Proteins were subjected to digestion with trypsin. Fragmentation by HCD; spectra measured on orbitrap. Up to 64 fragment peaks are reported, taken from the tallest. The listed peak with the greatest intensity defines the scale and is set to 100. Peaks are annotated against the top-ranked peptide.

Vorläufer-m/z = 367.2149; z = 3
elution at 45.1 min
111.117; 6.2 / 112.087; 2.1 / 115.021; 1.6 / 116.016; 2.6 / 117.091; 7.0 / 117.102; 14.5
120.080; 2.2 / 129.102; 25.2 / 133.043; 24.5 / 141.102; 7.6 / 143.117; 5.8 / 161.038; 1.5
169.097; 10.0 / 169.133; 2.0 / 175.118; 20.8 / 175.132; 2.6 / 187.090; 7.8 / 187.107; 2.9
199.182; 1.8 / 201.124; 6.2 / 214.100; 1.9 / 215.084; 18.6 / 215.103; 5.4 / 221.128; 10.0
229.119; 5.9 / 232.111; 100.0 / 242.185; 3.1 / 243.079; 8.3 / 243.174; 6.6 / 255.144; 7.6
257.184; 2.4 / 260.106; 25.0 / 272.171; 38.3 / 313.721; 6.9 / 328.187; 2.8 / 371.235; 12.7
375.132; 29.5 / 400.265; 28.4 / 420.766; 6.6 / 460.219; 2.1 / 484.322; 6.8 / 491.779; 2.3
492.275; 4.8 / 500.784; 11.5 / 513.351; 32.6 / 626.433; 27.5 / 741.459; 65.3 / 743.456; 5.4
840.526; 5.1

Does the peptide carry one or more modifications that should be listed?
Yes, it carries carbamidomethylation on C2.

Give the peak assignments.
- 175.118: y1
- 272.171: y2
- 400.265: y3
- 513.351: y4
- 626.433: y5
- 313.721: y5 2+
- 741.459: y6
- 371.235: y6 2+
- 840.526: y7
- 420.766: y7 2+
- 500.784: y8 2+
- 260.106: b2
- 255.144: y2-NH3
- 491.779: y8-H2O 2+
- 492.275: y8-NH3 2+
- 232.111: a2
- 187.107: internal-VD-CO
- 201.124: internal-DL-CO
- 215.103: internal-VD
- 229.119: internal-DL
- 242.185: internal-LK
- 328.187: internal-VDL
- 375.132: internal-C[+57.0215]VD
- 112.087: immonium R-NH3
- 133.043: immonium C(cam)

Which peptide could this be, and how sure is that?
VC[+57.0215]VDLLKPR
Est. probability: 0.99

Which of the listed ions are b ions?
b2.

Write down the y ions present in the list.
y1, y2, y3, y4, y5, y6, y7 and y8.

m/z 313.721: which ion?
Peak m/z 313.721 -> y5 2+: the last 5 residues (LLKPR), charge 2+.

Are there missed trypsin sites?
No missed cleavages.